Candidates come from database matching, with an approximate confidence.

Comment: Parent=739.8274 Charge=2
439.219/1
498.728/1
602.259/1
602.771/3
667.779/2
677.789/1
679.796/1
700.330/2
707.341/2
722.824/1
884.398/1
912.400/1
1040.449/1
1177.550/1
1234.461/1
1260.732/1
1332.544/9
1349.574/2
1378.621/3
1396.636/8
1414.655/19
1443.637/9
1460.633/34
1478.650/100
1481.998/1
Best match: ILNEM(ox)RDQYEK plus an aluminium ion in place of three protons (+23.958 Da), site not determined
Confidence: toss-up, 40%
Next best: other - toss-up, 60%
Measured neutral mass: 1477.640 Da
Peaks accounted for: 439.219 = y3 | 602.259 = b9++ | 884.398 = a7 | 912.400 = b7 | 1040.449 = b8 | 1234.461 = y9-H2O | 1332.544 = b10

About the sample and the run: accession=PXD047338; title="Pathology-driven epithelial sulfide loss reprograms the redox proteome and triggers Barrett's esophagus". The sample was prepared from Homo sapiens. The sample: material: esophageal biopsy. The protein sample was treated with trypsin for digestion. Spectrometer: timsTOF Pro 2.